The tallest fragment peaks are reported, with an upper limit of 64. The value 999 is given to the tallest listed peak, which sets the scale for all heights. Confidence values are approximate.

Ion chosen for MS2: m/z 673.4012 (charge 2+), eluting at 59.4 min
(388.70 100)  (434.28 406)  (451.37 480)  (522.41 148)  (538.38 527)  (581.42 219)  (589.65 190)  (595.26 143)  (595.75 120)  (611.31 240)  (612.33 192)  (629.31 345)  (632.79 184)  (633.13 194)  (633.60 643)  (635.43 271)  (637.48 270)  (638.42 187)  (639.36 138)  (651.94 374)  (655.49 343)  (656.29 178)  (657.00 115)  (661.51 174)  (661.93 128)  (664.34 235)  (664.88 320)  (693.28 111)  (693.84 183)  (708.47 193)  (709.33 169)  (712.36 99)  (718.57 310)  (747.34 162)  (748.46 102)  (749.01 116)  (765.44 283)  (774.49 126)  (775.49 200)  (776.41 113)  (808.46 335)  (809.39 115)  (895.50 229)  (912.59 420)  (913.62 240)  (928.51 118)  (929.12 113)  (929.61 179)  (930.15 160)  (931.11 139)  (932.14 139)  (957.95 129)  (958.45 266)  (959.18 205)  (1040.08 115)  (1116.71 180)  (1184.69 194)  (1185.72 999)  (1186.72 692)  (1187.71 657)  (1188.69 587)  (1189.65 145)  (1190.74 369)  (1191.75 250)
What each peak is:
451.37 → y1
538.38 → y2
637.48 → y3
708.47 → y4
765.44 → y5
912.59 → y6
434.28 → b1
581.42 → b2
808.46 → b5
895.50 → b6
664.88 → precursor-H2O(2+)
809.39 → b5+i
913.62 → y6+i
Peptide: [+304.2071]-EFGAVSK[+304.2071], near certain, 99%
Mods: a TMTpro tag on the N-terminus and a TMTpro tag on K7
Calculated monoisotopic mass: 1344.7898 Da
Precursor error: -1.5 ppm
Bonds covered: 6 of 6
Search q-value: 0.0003
Neutral mass: 1344.788 Da

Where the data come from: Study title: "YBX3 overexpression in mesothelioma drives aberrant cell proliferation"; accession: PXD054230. Biological source: Homo sapiens. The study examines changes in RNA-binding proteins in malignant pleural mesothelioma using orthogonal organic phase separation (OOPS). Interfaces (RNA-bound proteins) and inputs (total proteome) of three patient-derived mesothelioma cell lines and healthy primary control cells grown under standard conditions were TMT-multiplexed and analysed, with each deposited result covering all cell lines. Proteins were subjected to digestion with trypsin. Setup: Orbitrap Fusion Lumos, CID. Fragment masses are of low resolution, good to about 0.5 m/z.